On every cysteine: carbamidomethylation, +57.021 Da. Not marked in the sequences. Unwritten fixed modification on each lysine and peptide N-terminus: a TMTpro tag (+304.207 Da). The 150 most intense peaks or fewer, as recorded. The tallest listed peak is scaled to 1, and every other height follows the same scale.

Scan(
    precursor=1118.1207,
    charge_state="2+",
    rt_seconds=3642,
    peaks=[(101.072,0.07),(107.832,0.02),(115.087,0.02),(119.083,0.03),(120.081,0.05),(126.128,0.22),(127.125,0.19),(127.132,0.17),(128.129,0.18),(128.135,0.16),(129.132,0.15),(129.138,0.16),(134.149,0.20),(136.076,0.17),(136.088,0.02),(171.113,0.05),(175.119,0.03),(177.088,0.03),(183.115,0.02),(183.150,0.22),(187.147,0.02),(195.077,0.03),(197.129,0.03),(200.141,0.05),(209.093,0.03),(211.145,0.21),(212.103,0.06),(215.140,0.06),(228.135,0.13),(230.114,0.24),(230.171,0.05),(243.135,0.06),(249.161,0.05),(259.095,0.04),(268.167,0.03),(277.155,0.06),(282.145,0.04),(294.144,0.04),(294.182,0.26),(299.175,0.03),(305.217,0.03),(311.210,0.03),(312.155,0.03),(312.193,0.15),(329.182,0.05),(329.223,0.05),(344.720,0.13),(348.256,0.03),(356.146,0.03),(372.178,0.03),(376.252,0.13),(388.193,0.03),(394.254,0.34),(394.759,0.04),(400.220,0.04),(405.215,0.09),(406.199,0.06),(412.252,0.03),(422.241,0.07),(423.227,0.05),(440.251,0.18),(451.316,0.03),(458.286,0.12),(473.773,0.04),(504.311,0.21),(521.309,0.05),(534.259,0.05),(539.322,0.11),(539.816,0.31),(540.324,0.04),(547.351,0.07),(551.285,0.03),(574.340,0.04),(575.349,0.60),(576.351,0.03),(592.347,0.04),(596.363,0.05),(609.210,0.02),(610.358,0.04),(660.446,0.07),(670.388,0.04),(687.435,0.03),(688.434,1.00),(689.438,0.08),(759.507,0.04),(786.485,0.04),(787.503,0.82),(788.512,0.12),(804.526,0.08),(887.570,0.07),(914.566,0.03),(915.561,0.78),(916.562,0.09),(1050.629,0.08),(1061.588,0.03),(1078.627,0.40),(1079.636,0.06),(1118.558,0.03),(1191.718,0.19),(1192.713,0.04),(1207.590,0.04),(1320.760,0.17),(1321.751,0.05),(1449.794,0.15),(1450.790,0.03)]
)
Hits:
* AQALVQYLEEPLTQVAAS (0.99)
Modified residues: only the fixed ones
Elemental formula: C94[13C]7H164N22[15N]2O32
Theoretical neutral mass: 2234.2119 Da
Bonds covered: 11 of 17
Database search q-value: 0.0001
Species: Mus musculus
Precursor neutral mass: 2234.227 Da
Order not shown by the fragments: P11-A16, A17-S18
Fragment annotation: 101.072 = imm Q | 126.128 = reporter | 127.125 = reporter | 127.132 = reporter | 128.129 = reporter | 128.135 = reporter | 129.132 = reporter | 129.138 = reporter | 134.149 = reporter | 136.076 = imm Y | 171.113 = internal-VA | 177.088 = y2 | 183.150 = internal-PL-28 | 187.147 = internal-LT-28 | 197.129 = internal-LT-18 | 200.141 = internal-VQ-28 | 211.145 = internal-PL | 215.140 = internal-LT | 228.135 = internal-VQ | 230.114 = y3-18 | 243.135 = internal-LE | 249.161 = internal-YL-28 | 259.095 = internal-EE | 277.155 = internal-YL | 294.182 = internal-PLT-18 | 305.217 = whole tag | 312.193 = internal-PLT | 329.182 = y4-18 | 348.256 = a1 | 356.146 = internal-EEP | 372.178 = internal-LEE | 376.252 = b1 | 400.220 = internal-TQVA | 405.215 = internal-QYL | 406.199 = internal-YLE | 440.251 = internal-PLTQ | 504.311 = b2 | 534.259 = internal-QYLE | 539.322 = internal-PLTQV | 540.324 = internal-PLTQV M+1 | 547.351 = a3 | 575.349 = b3 | 576.351 = b3 M+1 | 610.358 = internal-PLTQVA | 688.434 = b4 | 689.438 = b4 M+1 | 759.507 = a5 | 787.503 = b5 | 788.512 = b5 M+1 | 887.570 = a6 | 915.561 = b6 | 916.562 = b6 M+1 | 1050.629 = a7 | 1078.627 = b7 | 1079.636 = b7 M+1 | 1191.718 = b8 | 1192.713 = b8 M+1 | 1320.760 = b9 | 1449.794 = b10 | 1450.790 = b10 M+1

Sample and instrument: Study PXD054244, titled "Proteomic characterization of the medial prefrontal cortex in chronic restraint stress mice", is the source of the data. The sample comes from Mus musculus. Sample details: material: medial prefrontal cortex. Digested with trypsin. The instrument in this experiment was Orbitrap Fusion Lumos.